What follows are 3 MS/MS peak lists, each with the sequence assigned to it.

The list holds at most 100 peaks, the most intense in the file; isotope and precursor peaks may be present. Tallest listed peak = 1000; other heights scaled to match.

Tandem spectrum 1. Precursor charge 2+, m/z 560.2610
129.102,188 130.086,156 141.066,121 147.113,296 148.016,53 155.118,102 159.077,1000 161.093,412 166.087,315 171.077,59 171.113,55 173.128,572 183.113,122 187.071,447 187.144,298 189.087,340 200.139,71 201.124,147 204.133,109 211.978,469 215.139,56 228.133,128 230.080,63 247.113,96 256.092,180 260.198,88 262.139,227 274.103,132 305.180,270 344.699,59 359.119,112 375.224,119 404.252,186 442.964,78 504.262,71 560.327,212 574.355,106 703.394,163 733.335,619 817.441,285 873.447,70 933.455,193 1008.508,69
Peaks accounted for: 147.113 [y1]; 262.139 [y2]; 375.224 [y3]; 504.262 [y4]; 733.335 [y6]; 933.455 [y8]; 187.071 [b2]; 274.103 [b3]; 129.102 [y1-H2O]; 130.086 [y1-NH3]; 256.092 [b3-H2O]; 159.077 [a2]; 359.119 [int NDE]
Match: DASINDEIDK
Reliability: 99%
Molecular formula: C45H74N12O21 | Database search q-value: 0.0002

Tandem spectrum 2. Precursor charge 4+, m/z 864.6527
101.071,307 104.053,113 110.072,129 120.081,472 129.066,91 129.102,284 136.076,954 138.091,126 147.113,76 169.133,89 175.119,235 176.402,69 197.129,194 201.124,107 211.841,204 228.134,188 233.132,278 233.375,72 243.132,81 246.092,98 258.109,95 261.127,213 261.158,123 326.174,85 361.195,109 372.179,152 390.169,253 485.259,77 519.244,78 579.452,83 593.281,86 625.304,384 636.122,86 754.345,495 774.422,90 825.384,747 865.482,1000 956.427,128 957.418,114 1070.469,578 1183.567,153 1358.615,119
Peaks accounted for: 175.119 [y1]; 361.195 [y2]; 625.304 [y4]; 754.345 [y5]; 825.384 [y6]; 956.427 [y7]; 1070.469 [y8]; 1183.567 [y9]; 261.127 [b2]; 390.169 [b3]; 197.129 [b2-CH4SO]; 233.132 [a2]; 201.124 [int SL]; 228.134 [int IN]; 243.132 [int LE]; 246.092 [int NM]; 101.071 [immonium Q]; 104.053 [immonium M]; 110.072 [immonium H]; 120.081 [immonium F]; 136.076 [immonium Y]
Match: M[Oxidation]LEYGFKDDSLSLHTDLYQINMAETYWR
Reliability: 90%
Molecular formula: C155H227N37O49S2 | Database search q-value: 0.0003

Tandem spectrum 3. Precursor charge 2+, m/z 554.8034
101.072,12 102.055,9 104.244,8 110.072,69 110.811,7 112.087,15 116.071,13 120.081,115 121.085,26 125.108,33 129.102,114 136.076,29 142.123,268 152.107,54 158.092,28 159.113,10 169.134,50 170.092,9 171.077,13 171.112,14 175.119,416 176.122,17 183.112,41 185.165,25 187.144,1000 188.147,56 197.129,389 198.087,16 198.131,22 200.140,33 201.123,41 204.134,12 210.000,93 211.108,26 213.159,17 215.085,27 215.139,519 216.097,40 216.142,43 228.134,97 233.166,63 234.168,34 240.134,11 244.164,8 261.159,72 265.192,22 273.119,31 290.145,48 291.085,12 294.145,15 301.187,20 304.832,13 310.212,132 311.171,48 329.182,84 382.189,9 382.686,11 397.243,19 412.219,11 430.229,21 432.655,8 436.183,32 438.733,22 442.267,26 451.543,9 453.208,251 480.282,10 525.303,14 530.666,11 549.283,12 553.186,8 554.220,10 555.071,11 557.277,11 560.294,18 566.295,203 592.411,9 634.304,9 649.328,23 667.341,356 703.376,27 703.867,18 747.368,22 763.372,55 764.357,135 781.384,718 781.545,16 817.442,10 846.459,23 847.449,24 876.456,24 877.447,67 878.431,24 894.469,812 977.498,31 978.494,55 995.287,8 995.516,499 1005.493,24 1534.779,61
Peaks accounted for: 175.119 [y1]; 290.145 [y2]; 453.208 [y3]; 566.295 [y4]; 667.341 [y5]; 781.384 [y6]; 894.469 [y7]; 995.516 [y8]; 215.139 [b2]; 442.267 [b4]; 158.092 [y1-NH3]; 273.119 [y2-NH3]; 436.183 [y3-NH3]; 649.328 [y5-H2O]; 763.372 [y6-H2O]; 764.357 [y6-NH3]; 382.189 [y6-H2O++]; 382.686 [y6-NH3++]; 876.456 [y7-H2O]; 877.447 [y7-NH3]; 438.733 [y7-H2O++]; 977.498 [y8-H2O]; 978.494 [y8-NH3]; 197.129 [b2-H2O]; 310.212 [b3-H2O]; 525.303 [b5-H2O]; 187.144 [a2]; 198.087 [int NT-H2O]; 200.140 [int LN-CO]; 216.097 [int NT]; 228.134 [int LN]; 311.171 [int TLN-H2O]; 329.182 [int TLN]; 430.229 [int TLNT]; 112.087 [immonium R-NH3]; 136.076 [immonium Y]; 176.122 [y1 13C]; 188.147 [a2 13C]; 198.131 [b2-H2O 13C]; 216.142 [b2 13C]
Match: ITLNTLYDR
Reliability: 99%
Molecular formula: C49H81N13O16 | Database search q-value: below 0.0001

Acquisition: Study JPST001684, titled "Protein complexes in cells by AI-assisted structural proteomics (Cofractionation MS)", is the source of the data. The sample was sourced from Bacillus subtilis subsp. subtilis str. 168. Digested with trypsin. The instrument was Q Exactive.